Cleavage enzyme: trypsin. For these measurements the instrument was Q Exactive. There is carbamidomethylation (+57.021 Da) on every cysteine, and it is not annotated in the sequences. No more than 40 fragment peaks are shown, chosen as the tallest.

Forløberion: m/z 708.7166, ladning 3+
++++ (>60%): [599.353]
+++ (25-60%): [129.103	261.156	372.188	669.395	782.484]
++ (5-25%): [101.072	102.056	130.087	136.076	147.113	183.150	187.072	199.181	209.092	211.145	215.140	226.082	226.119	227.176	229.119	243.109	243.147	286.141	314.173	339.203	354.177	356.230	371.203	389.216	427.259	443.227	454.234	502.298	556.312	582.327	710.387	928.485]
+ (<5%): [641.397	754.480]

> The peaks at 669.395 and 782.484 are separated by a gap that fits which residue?
Observed difference: 113.089. Matching residue: leucine or isoleucine (L/I). Residue mass: 113.084.

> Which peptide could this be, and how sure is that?
NKAELLILDGENSQPIQNK
Conf.: very strong, 99%

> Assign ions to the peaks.
599.353 y5; 669.395 b6; 782.484 b7; 372.188 y3-NH3; 129.103 y1-H2O; 261.156 y2; 339.203 internal QPI; 556.312 b5; 389.216 y3; 183.150 internal PI-CO; 371.203 y3-H2O; 243.147 b2; 314.173 internal AEL; 226.119 b2-NH3; 101.072 immonium Q; 710.387 y6-NH3; 427.259 internal AELL; 582.327 y5-NH3; 147.113 y1; 187.072 internal GE; 211.145 internal PI; 227.176 internal LL; 130.087 y1-NH3; 102.056 immonium E; 199.181 internal LL-CO; 443.227 b4; 243.109 internal QN; 928.485 y8; 286.141 internal LDG; 502.298 y4; 229.119 internal LD; 754.480 a7; 641.397 a6

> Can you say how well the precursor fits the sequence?
The calculated value is m/z 708.7147, and the resulting error is +2.7 ppm.

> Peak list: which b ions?
b2, b4, b5, b6 and b7.